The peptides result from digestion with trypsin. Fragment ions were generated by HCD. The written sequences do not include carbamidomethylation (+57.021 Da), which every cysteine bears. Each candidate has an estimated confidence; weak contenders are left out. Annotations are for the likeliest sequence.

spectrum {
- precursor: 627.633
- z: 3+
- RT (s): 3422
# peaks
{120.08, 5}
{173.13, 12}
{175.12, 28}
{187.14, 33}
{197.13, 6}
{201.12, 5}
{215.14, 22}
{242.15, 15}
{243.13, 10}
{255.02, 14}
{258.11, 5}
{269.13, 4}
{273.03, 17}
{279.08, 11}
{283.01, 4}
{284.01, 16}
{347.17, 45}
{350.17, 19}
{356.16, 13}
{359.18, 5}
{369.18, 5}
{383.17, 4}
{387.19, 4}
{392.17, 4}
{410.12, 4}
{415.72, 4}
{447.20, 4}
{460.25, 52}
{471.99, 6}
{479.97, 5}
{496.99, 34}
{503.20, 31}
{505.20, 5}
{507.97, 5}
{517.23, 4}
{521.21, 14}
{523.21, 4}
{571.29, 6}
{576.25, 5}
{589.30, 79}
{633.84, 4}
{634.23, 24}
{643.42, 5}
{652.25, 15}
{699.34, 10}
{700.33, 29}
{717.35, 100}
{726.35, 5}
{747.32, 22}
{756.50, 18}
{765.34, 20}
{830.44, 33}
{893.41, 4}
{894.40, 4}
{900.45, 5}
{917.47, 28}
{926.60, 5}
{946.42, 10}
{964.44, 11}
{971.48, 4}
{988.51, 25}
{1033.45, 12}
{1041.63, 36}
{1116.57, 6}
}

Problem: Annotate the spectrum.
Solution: 173.13 = internal SL-CO, 175.12 = y1, 201.12 = internal SL, 215.14 = a2, 242.15 = internal LQ, 243.13 = b2, 258.11 = internal QE, 279.08 = internal MM(ox), 347.17 = y3, 350.17 = y6-H2O++, 356.16 = b3-H2O, 359.18 = y6++, 392.17 = internal LMM(ox), 410.12 = internal MM(ox)M, 415.72 = y7++, 460.25 = y4, 503.20 = b4-H2O, 521.21 = b4, 523.21 = internal LMM(ox)M, 571.29 = y5-H2O, 589.30 = y5, 652.25 = b5, 699.34 = y6-H2O, 700.33 = y6-NH3, 717.35 = y6, 747.32 = b6-H2O, 765.34 = b6, 830.44 = y7, 900.45 = y8-NH3, 917.47 = y8, 946.42 = b8-H2O, 964.44 = b8, 971.48 = y9-NH3, 988.51 = y9, 1033.45 = b9-H2O, 1116.57 = y10

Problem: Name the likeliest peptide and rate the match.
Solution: ELMM(ox)MLQASLQEIGDR (probable)

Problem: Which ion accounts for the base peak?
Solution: The ion observed at m/z 717.35 is y6. It represents the last 6 residues (QEIGDR), charge 1+.

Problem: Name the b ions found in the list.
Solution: b2, b4, b5, b6 and b8.

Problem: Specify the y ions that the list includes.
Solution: y1, y3, y4, y5, y6, y7, y8, y9 and y10.

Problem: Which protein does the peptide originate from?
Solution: Centromere/kinetochore protein zw10 homolog (ZW10, O43264), residues 725 to 740.